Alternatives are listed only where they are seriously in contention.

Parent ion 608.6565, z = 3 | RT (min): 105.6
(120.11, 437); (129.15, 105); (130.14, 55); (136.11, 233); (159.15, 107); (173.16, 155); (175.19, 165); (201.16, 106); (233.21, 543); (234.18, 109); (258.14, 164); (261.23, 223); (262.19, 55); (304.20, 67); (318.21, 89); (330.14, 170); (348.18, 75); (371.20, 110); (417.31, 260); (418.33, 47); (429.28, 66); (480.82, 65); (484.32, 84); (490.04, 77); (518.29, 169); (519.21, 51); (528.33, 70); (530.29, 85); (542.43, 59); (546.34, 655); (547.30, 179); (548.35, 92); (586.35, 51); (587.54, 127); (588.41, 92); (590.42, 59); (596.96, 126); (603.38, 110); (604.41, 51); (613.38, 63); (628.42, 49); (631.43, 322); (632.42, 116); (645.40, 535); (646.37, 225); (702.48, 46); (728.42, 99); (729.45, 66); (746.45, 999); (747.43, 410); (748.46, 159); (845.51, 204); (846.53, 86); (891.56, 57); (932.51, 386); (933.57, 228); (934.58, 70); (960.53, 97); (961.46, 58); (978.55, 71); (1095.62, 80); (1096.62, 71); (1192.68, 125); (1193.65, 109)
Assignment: FLGAELPYSVTVEIER via the M+1 peak [probable]; alternatively EEAISSEVLHRPTLSR [outside chance]
Elemental formula: C84H131N19O26
Theoretical neutral mass: 1821.9513 Da
Bond coverage: 13 of 15
Precursor neutral mass: 1822.948 Da (M+1 peak)
Order taken from the database: F1-L2, A4-E5
Explained peaks for the first candidate:
175.19  y(1)
304.20  y(2)
417.31  y(3)
546.34  y(4)
645.40  y(5)
746.45  y(6)
845.51  y(7)
932.51  y(8)
1095.62  y(9)
1192.68  y(10)
596.96  y(10)^2+
261.23  b(2)
318.21  b(3)
518.29  b(5)
631.43  b(6)
728.42  b(7)
891.56  b(8)
978.55  b(9)
490.04  b(9)^2+
528.33  y(4)-H2O
628.42  y(5)-NH3
371.20  b(4)-H2O
613.38  b(6)-H2O
960.53  b(9)-H2O
480.82  b(9)-H2O^2+
530.29  b(10)-H2O^2+
233.21  a(2)
603.38  a(6)
120.11  F immonium
136.11  Y immonium
418.33  y(3) iso1
519.21  b(5) iso1
547.30  y(4) iso1
632.42  b(6) iso1
646.37  y(5) iso1
747.43  y(6) iso1
846.53  y(7) iso1
933.57  y(8) iso1
961.46  b(9)-H2O iso1
1193.65  y(10) iso1

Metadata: The sample was digested using trypsin. Spectra were acquired by HCD fragmentation; the instrument was Orbitrap Fusion. The fragment scans are low resolution (about ±0.5 m/z).